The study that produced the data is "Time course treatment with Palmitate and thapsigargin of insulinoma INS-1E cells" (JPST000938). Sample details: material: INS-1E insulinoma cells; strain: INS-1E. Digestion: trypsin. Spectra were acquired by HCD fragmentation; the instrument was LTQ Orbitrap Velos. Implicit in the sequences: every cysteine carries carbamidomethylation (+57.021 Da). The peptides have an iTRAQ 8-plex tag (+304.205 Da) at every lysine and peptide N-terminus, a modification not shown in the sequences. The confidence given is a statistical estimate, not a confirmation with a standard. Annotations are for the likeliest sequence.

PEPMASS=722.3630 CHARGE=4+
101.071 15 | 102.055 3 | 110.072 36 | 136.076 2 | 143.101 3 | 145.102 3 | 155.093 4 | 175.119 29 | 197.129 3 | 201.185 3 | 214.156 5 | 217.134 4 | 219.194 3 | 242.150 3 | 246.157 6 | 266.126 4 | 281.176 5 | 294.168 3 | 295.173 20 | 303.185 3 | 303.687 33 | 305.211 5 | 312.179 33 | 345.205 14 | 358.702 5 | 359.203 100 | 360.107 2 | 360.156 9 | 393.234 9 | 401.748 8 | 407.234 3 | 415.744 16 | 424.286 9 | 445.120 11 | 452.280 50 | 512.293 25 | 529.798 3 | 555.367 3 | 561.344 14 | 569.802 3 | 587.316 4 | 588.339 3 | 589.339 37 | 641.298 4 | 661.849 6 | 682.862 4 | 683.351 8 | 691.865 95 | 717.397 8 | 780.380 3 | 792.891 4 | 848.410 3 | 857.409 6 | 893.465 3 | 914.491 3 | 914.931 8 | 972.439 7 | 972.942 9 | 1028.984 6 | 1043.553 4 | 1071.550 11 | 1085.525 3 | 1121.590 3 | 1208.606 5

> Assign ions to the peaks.
101.071 [Imm-Q] | 102.055 [Imm-E] | 110.072 [Imm-H] | 175.119 [y1] | 214.156 [int. QL-CO] | 242.150 [int. QL] | 266.126 [int. HQ] | 294.168 [y2-H2O] | 295.173 [b2(2+)] | 305.211 [cleaved tag] | 312.179 [y2] | 359.203 [b3(2+)] | 360.107 [int. DDE] | 360.156 [int. DPF] | 407.234 [b4-NH3(2+)] | 415.744 [b4(2+)] | 424.286 [a1] | 452.280 [b1] | 512.293 [y8(2+)] | 529.798 [b6(2+)] | 561.344 [a2] | 569.802 [y9(2+)] | 587.316 [b7(2+)] | 589.339 [b2] | 641.298 [y5] | 682.862 [y11-H2O(2+)] | 683.351 [y11-NH3(2+)] | 691.865 [y11(2+)] | 717.397 [b3] | 780.380 [y6-NH3] | 792.891 [y13(2+)] | 848.410 [y14-H2O(2+)] | 857.409 [y14(2+)] | 893.465 [y7-NH3] | 914.931 [y15(2+)] | 972.439 [y16(2+)] | 972.942 [y16(2+)+i] | 1028.984 [y17(2+)] | 1085.525 [y18(2+)]

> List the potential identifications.
FHQLLDDESDPFDILREAEHR
Probability: 99%

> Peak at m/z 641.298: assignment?
The signal at m/z 641.298 corresponds to y5, namely the last 5 residues (EAEHR), charge 1+.

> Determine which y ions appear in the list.
y1, y2, y5, y8, y9, y11, y13, y14, y15, y16, y17 and y18.

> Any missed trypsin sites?
The missed-cleavage count is 1, with no cut after R16.

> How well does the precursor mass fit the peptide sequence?
The theoretical value, m/z 722.3635, yields a relative error of -0.8 ppm.